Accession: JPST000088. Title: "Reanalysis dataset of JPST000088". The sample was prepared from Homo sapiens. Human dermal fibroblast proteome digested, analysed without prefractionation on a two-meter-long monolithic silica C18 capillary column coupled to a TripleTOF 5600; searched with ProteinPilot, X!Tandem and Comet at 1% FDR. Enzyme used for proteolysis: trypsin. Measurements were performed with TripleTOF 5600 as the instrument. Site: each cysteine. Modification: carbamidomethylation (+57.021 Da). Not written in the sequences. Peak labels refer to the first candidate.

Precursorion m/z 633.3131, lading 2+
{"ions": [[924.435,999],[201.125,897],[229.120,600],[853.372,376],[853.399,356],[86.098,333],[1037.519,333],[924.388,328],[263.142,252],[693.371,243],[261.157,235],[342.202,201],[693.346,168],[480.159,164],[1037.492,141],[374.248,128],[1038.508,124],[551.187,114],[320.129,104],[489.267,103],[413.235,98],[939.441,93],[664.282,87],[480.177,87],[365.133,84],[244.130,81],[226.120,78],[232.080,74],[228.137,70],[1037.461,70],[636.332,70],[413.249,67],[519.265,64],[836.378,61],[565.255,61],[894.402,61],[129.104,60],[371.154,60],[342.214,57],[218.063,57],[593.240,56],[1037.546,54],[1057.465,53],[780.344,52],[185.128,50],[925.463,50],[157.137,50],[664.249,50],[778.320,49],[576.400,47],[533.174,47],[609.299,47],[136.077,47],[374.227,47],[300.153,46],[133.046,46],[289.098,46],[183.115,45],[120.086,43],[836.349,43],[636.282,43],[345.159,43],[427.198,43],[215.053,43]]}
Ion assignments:
y2 261.157
y4 489.267
y5 636.332
y6 693.346
y7 853.399
y7 2+ 427.198
y8 924.435
y9 1037.519
y9 2+ 519.265
b2 229.120
b3 342.202
b4 413.235
y1-H2O 129.104
y2-NH3 244.130
y7-NH3 836.349
a2 201.125
internal IA 185.128
internal IN 228.137
internal ACG 289.098
internal IAC 345.159
internal CGFD 480.159
immonium L/I 86.098
Best match: DIIACGFDINK, 99%
Elemental formula: C55H88N14O18S; Precursor mass error: -0.4 ppm; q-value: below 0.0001; Species: Homo sapiens; Order taken from the database: D1-I2, D8-I9, N10-K11